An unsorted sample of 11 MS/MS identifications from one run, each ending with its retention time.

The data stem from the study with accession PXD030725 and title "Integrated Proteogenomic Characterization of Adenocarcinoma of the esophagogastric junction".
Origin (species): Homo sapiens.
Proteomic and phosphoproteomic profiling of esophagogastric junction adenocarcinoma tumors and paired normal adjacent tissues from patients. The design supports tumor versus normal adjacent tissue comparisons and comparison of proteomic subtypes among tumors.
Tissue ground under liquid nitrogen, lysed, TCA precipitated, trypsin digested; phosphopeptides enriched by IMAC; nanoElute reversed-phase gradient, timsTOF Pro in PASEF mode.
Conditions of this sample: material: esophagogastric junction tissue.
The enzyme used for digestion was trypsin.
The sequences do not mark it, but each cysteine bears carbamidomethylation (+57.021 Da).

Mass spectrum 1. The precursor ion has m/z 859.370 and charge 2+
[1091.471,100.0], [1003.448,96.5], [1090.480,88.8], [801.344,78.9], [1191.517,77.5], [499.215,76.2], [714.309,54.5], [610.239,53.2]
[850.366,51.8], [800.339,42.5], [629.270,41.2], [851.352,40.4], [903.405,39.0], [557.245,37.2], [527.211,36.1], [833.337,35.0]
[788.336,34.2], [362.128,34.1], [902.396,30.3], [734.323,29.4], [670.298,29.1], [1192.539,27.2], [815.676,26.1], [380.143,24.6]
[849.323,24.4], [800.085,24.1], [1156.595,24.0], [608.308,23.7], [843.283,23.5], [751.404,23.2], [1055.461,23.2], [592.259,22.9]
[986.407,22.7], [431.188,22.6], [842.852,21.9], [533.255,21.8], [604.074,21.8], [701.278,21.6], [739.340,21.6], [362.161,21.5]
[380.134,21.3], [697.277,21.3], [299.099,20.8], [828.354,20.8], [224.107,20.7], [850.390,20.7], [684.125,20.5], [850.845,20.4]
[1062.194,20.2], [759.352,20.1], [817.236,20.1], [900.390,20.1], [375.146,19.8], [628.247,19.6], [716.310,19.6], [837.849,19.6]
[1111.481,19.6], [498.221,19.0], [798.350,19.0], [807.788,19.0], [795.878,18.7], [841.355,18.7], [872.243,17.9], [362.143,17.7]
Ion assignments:
362.161 y3 +NQT
714.309 y7
801.344 y8 +S
902.396 y9 +T
1003.448 y10 +T
1090.480 y11 +S
1191.517 y12 +T
734.323 y14^2 +EF
380.143 b3 +YSE
527.211 b4 +F
362.128 b3-18
610.239 b5-18
697.277 b6-18
986.407 b9-18
499.215 a4
850.366 parent-18^2
850.845 parent-17^2
851.352 parent-17^2 13C
Candidate sequences:
1. YSEFTSTTSGTGHNQT (99%)
RT: 16.2 min

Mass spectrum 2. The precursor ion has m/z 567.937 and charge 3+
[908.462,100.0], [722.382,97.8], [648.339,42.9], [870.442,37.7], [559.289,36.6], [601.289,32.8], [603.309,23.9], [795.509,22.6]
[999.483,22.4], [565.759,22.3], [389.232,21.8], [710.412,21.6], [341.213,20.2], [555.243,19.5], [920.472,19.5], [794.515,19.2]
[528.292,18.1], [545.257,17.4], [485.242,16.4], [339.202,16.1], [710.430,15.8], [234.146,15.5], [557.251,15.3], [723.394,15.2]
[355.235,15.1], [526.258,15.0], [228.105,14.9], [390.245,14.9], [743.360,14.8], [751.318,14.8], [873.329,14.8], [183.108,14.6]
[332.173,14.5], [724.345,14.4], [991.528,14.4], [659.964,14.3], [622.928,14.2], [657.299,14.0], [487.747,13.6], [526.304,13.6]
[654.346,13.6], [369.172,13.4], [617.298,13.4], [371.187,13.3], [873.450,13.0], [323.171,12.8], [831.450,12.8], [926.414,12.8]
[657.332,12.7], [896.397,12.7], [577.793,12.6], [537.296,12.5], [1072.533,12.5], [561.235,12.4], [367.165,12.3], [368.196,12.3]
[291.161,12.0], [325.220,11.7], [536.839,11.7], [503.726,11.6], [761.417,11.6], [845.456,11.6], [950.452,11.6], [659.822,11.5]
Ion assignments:
389.232 y3 +LEK
526.304 y4 +H
710.412 y6 +AL
870.442 y7 +C
999.483 y8 +E
565.759 y9^2 +M
601.289 y10^2 +A
743.360 y13^2 +GLN
557.251 y9-17^2
369.172 b4-18
555.243 b6-17
Candidate sequences:
1. ESGLNAMECALHLEK (99%)
RT: 55.1 min

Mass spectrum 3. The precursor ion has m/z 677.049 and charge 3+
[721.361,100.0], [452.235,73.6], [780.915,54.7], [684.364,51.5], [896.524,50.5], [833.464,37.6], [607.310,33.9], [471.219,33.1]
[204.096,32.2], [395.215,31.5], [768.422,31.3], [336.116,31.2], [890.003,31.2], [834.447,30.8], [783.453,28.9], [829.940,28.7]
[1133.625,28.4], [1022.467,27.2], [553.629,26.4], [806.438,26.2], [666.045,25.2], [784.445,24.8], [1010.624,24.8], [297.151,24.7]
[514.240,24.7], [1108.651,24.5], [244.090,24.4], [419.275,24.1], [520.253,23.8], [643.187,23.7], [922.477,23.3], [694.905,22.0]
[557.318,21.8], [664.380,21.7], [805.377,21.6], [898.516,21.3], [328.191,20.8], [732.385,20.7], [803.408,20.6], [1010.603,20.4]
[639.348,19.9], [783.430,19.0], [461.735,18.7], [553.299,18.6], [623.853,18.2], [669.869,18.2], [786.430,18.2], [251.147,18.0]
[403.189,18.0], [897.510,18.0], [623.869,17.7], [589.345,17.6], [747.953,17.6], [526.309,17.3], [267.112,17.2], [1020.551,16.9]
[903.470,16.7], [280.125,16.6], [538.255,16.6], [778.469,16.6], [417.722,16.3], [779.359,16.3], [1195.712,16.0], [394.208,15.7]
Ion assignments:
684.364 y6
783.430 y7 +V
896.524 y8 +L
1108.651 y10 +VL
1195.712 y11 +S
833.464 y16^2
890.003 y17^2 +I
251.147 b2 +LH
607.310 b6
721.361 b7 +N
834.447 b8 +L
417.722 b8^2
1020.551 b10 +SV
1133.625 b11 +L
623.869 b12^2 +L
806.438 b15^2 +VEH
898.516 b17^2 +AL
589.345 y11-18^2
903.470 b9-18
452.235 b9-18^2
664.380 b13-18^2
Candidate sequences:
1. LHIDGANLSVLLVEHALSK (99%)
RT: 74.4 min

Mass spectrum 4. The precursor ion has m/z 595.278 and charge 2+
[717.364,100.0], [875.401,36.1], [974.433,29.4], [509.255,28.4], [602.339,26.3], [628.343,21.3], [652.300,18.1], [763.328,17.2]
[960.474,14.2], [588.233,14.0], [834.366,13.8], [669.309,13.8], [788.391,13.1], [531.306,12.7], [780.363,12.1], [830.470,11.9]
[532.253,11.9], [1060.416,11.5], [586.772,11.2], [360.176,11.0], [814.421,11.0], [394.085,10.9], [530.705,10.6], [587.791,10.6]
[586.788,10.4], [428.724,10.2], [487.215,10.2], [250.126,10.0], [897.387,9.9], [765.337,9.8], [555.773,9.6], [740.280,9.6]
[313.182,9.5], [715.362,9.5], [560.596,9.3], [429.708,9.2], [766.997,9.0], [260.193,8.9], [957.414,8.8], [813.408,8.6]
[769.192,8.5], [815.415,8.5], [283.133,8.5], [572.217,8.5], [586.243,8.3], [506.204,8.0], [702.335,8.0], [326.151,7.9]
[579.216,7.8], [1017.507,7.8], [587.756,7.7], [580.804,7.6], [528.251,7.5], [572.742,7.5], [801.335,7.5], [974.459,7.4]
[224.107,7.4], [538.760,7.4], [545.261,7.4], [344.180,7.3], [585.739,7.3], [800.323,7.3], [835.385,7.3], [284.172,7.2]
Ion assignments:
531.306 y4
602.339 y5 +A
717.364 y6 +D
960.474 y8 +DK
1017.507 y9 +G
509.255 y9^2
588.233 b6
586.772 parent-17^2
Candidate sequences:
1. GDGDKDAWAVR (99%)
RT: 16.9 min

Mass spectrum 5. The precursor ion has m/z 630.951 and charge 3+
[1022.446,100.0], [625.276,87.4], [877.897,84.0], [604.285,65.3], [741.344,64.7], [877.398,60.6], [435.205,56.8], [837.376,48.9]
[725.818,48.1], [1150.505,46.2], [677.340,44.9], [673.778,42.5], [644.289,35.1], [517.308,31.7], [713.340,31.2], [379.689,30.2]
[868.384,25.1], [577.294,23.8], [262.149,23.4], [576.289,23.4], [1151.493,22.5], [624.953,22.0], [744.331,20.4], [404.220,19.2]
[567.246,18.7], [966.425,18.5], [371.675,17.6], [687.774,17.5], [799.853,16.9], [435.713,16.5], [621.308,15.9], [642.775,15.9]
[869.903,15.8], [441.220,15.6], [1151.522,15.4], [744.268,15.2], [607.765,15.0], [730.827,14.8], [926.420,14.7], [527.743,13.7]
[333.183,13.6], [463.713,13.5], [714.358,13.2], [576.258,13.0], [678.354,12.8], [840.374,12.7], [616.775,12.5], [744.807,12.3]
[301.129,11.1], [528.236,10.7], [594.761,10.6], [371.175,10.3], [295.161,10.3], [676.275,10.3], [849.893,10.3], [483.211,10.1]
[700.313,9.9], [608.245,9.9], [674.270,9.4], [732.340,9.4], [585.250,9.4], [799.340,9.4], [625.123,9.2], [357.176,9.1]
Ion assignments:
262.149 y2 +SR
333.183 y3 +A
404.220 y4 +A
517.308 y5 +I
677.340 y6 +C
837.376 y7 +C
483.211 y8^2 +Q
1022.446 y9 +G
1150.505 y10 +Q
644.289 y11^2 +H
725.818 y12^2 +Y
799.340 y13^2 +F
877.398 y15^2 +GV
441.220 b4
604.285 b5 +Y
741.344 b6 +H
371.175 b6^2
435.205 b7^2 +Q
926.420 b8 +G
463.713 b8^2
527.743 b9^2 +Q
607.765 b10^2 +C
687.774 b11^2 +C
744.331 b12^2 +I
567.246 y10-17^2
840.374 y14-17^2
868.384 y15-18^2
576.289 a5
624.953 parent-18^3
625.276 parent-17^3
301.129 internal YH
576.258 internal FYHQ
877.897 y15^2 13C
Candidate sequences:
1. HGVFYHQGQCCIAASR (99%)
RT: 16.4 min

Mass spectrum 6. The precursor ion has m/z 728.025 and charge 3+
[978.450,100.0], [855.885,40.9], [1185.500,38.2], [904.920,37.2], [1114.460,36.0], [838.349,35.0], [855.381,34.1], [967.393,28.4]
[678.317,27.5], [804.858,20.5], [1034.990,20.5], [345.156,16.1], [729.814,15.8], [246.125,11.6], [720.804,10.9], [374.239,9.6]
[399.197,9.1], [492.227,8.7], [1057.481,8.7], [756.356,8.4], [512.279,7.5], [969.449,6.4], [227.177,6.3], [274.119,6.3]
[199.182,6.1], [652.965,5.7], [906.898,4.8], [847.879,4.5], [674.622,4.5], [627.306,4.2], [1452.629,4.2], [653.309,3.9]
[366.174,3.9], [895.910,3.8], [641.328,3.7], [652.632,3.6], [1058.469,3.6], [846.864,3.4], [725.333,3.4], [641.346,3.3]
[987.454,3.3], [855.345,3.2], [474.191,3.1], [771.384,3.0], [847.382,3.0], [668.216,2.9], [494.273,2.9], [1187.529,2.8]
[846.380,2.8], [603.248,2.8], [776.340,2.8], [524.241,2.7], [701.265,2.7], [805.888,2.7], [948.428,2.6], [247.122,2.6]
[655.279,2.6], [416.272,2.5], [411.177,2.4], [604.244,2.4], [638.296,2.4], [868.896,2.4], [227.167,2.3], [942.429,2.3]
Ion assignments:
399.197 y3 +HDK
512.279 y4 +I
627.306 y5 +D
756.356 y6 +E
1057.481 y9 +ATE
1452.629 y12 +HEE
776.340 y13^2 +V
804.858 y14^2 +G
855.381 y15^2 +T
904.920 y16^2 +V
978.450 y17^2 +F
652.632 y17^3
1034.990 y18^2 +L
227.177 b2 +IL
374.239 b3 +F
494.273 y4-18
846.380 y15-18^2
846.864 y15-17^2
895.910 y16-18^2
969.449 y17-18^2
199.182 a2
366.174 internal VHE
652.965 y17^3 13C
855.885 y15^2 13C
Candidate sequences:
1. ILFVTGVHEEATEEDIHDK (99%)
RT: 40.5 min

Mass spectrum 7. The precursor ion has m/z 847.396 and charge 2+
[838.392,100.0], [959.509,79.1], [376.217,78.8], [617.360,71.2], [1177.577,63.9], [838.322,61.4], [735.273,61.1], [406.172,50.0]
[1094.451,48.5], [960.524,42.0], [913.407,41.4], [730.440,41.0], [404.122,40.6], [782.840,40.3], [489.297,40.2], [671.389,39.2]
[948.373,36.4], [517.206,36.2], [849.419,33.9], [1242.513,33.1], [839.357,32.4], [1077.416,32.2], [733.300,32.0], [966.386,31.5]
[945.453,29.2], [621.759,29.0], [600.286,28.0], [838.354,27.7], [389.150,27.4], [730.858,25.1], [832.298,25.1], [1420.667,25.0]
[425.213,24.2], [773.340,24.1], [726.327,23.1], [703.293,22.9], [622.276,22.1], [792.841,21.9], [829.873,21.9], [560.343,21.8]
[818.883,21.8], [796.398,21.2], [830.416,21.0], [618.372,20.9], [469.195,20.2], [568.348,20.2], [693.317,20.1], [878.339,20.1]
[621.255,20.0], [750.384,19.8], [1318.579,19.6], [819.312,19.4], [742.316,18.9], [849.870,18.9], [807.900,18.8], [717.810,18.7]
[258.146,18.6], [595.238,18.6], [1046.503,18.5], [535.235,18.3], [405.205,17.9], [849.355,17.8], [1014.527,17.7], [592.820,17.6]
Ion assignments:
376.217 y3 +TQK
489.297 y4 +L
560.343 y5 +A
617.360 y6 +G
730.440 y7 +L
959.509 y9 +DN
1177.577 y10 +W[Dioxidation]
1420.667 y12 +DQ
389.150 b3 +ICD
517.206 b4 +Q
735.273 b5 +W[Dioxidation]
1077.416 b8 +DNL
1318.579 b11 +GAL
258.146 y2-17
832.298 b6-18
838.392 parent-18^2
404.122 internal CDQ
Candidate sequences:
1. ICDQW[Dioxidation]DNLGALTQK (90%)
RT: 41.8 min

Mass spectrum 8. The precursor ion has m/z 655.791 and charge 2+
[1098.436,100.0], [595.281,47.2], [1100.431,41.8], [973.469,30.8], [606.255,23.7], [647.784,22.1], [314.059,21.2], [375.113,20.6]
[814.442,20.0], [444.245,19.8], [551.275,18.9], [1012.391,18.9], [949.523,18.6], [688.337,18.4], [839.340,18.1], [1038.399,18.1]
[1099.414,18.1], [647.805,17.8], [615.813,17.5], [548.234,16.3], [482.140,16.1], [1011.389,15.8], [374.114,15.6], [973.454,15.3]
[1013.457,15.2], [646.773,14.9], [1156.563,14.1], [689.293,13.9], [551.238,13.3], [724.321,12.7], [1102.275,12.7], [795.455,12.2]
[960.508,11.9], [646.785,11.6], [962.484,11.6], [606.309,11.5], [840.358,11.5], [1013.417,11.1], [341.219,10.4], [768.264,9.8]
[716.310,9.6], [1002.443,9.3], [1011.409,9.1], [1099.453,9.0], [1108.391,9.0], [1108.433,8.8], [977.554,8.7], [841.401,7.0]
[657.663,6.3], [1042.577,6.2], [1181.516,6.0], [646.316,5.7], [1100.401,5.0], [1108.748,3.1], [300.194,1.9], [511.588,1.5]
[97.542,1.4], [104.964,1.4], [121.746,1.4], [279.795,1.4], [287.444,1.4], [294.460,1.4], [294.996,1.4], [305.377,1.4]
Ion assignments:
595.281 y4
724.321 y5 +E
839.340 y6 +D
1011.409 y8 +GD
1098.436 y9 +S
606.255 y10^2 +L
300.194 b3 +VLS
716.310 b7
646.785 parent-18^2
375.113 internal SGDD
Candidate sequences:
1. VLSGDDEEYQR (98%)
RT: 14.1 min

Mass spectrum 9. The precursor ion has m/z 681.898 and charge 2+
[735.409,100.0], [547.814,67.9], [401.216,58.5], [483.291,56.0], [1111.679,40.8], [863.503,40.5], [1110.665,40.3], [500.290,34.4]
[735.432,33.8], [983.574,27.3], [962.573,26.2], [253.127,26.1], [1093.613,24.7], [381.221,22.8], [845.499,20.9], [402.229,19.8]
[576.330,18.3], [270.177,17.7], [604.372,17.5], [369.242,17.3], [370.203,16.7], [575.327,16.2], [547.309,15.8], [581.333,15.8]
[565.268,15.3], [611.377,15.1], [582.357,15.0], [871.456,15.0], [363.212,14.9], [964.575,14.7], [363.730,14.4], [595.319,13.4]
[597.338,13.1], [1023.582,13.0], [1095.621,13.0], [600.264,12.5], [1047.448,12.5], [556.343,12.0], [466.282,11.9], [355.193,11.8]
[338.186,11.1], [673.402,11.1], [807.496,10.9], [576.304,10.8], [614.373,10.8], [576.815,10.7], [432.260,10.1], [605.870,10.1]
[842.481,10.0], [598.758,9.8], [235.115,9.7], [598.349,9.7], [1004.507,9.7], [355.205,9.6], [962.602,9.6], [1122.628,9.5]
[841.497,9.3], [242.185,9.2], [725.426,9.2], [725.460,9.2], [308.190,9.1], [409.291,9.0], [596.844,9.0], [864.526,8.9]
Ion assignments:
253.127 y2 +PH
381.221 y3 +K
581.333 y5 +SI
735.409 y7 +PG
863.503 y8 +K
432.260 y8^2
962.573 y9 +V
1093.613 y10 +M
547.309 y10^2
596.844 y11^2 +V
270.177 b3 +GLV
401.216 b4 +M
500.290 b5 +V
725.426 b7 +KP
1110.665 b11
604.372 b12^2 +P
235.115 y2-18
363.212 y3-18
845.499 y8-18
964.575 b10-18
242.185 a3
355.193 internal PGSI
370.203 internal KPGS
483.291 internal PGSIK
Candidate sequences:
1. GLVMVKPGSIKPH (99%)
RT: 27.1 min

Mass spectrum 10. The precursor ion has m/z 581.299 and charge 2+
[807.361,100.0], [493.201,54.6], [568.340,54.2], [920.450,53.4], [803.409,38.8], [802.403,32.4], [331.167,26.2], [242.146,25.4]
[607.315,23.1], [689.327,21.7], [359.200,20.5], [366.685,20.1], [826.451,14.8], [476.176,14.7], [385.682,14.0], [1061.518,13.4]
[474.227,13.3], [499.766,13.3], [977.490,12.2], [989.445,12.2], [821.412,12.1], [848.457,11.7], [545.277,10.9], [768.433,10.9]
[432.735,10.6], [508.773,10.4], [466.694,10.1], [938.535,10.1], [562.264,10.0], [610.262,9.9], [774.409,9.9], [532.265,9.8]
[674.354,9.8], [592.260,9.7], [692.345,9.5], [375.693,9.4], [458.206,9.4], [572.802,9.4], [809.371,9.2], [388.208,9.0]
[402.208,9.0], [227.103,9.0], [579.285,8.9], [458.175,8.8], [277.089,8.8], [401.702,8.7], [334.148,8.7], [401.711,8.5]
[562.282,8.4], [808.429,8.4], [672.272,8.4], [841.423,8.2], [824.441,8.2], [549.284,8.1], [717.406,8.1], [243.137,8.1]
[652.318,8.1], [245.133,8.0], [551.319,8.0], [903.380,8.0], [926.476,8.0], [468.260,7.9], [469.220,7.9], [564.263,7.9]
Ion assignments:
359.200 y3 +PSR
474.227 y4 +D
545.277 y5 +A
692.345 y6 +F
807.361 y7 +D
920.450 y8 +I
242.146 b2 +LQ
803.409 b7
Candidate sequences:
1. LQIDFADPSR (99%)
RT: 47.8 min

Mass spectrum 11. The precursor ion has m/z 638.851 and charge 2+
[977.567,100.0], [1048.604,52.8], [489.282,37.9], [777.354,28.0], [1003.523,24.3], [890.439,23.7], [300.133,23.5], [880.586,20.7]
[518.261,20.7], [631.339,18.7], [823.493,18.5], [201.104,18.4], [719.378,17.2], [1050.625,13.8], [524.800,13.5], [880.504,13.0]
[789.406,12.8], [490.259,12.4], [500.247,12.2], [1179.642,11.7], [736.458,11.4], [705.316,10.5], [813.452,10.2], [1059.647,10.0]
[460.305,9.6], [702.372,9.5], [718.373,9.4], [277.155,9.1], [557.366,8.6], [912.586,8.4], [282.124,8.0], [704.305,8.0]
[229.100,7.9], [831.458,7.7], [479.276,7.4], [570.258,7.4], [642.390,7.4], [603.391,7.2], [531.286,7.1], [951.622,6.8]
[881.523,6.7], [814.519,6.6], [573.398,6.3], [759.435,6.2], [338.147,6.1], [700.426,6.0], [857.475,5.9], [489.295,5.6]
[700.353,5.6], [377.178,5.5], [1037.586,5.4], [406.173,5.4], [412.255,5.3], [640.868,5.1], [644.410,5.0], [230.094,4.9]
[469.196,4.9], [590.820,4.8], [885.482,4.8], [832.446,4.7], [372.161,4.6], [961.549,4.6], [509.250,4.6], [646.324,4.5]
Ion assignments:
460.305 y4
573.398 y5 +L
736.458 y6 +Y
823.493 y7 +S
412.255 y7^2
880.504 y8 +G
977.567 y9 +P
489.282 y9^2
1048.604 y10 +A
524.800 y10^2
1179.642 y11 +M
229.100 b2 +PM
300.133 b3 +A
704.305 b7
282.124 b3-18
201.104 a2
277.155 internal YL
518.261 internal PGSYL
631.339 internal PGSYLI
Candidate sequences:
1. PMAPGSYLISIK (99%)
RT: 70.5 min